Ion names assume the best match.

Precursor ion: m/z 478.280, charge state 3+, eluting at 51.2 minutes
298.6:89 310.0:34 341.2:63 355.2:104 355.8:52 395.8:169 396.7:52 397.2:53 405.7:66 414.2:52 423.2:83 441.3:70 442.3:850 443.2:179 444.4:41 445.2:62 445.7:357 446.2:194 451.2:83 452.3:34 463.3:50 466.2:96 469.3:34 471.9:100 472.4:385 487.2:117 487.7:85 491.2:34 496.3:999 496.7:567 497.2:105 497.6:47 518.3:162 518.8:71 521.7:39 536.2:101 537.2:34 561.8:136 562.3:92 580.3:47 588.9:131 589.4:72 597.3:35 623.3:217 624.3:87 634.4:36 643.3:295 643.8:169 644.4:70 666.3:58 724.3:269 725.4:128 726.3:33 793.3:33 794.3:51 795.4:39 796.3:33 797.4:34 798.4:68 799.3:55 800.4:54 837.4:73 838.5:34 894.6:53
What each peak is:
* 298.6 = b3++
* 355.2 = y3-H2O or b4++
* 405.7 = b5++
* 414.2 = a1
* 442.3 = b1
* 443.2 = b1 iso1
* 472.4 = precursor-H2O+++
* 487.2 = y9-H2O++
* 496.3 = y9++
* 518.3 = y4-H2O
* 536.2 = y4
* 537.2 = y4 iso1
* 580.3 = b8++
* 623.3 = y5
* 624.3 = y5 iso1
* 724.3 = y6
* 725.4 = y6 iso1
* 837.4 = y7
* 838.5 = y7 iso1
* 894.6 = y8
Shortlist:
- [TMTpro]-HPGLTSYVVR (confidence 99%)
Mods: a TMTpro tag on the N-terminus
Elemental formula: C59[13C]7H106N16[15N]2O17
Monoisotopic mass: 1431.8159 Da
Peptide ends: one end was not made by the enzyme
Order taken from the database: Y7-V8, V9-R10

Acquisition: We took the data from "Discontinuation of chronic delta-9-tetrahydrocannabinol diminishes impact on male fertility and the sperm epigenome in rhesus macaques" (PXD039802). Sample from Macaca mulatta. Experimental condition: run type: fraction series; material: seminal fluid; mixed conditions: pre-THC, moderate THC, heavy THC and post-discontinuation samples plus pooled reference. The proteins underwent trypsin digestion. Data were collected on Orbitrap Fusion. Fragments were measured at unit resolution, so match them within 0.5 m/z.